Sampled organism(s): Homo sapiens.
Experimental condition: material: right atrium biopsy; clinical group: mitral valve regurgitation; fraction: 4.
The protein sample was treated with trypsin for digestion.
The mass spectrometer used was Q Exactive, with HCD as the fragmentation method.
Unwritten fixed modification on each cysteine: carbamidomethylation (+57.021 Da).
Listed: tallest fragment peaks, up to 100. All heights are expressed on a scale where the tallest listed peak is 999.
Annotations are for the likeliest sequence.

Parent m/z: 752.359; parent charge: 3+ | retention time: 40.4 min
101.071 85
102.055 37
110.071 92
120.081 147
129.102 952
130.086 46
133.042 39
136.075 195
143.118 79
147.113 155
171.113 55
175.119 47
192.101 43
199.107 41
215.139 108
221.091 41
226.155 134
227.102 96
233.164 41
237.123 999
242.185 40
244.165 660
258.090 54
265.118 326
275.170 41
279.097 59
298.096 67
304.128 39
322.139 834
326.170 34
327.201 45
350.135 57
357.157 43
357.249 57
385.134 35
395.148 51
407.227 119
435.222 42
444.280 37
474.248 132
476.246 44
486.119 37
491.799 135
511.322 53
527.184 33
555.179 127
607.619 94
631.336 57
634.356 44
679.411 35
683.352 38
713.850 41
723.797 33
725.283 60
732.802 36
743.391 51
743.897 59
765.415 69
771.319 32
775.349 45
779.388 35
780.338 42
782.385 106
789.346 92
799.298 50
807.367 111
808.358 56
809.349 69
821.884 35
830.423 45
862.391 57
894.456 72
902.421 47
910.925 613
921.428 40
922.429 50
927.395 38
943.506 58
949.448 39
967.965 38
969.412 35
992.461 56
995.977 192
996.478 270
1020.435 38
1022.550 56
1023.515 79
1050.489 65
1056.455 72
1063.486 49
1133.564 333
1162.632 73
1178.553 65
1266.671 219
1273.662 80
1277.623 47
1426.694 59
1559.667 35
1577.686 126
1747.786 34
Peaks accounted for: immonium E at 102.06 | immonium H at 110.07 | immonium F at 120.08 | y1-18 at 129.10 | y1-17 at 130.09 | immonium C(cam) at 133.04 | immonium Y at 136.08 | internal GL-28 at 143.12 | y1 at 147.11 | internal GL at 171.11 | internal YG at 221.09 | y2-18 at 226.16 | a2 at 237.12 | y2 at 244.17 | internal PC at 258.09 | b2 at 265.12 | internal CH at 298.10 | b3-18 at 304.13 | b3 at 322.14 | y3 at 357.25 | internal PCH at 395.15 | a4 at 407.23 | b4 at 435.22 | y4 at 444.28 | internal PCHC at 555.18 | y12^2 at 713.85 | y7 at 765.42 | y13^2 at 782.39 | internal PCHCPF at 799.30 | y14^2 at 862.39 | y8 at 894.46 | y15^2 at 910.93 | y17^2 at 995.98 | y17^2+i at 996.48 | y9 at 1022.55 | y11 at 1266.67 | y12 at 1426.69
Best candidate: TYGLPCHCPFKEGTYSLPK
Estimated confidence: 99%
Modifications: only the fixed ones
Molecular formula: C102H151N25O29S2
Calculated monoisotopic mass: 2254.0551 Da
Cleavages seen: 14 of 18
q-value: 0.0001
Species: Homo sapiens
Order taken from the database: T1-Y2, P9-F10, G13-Y15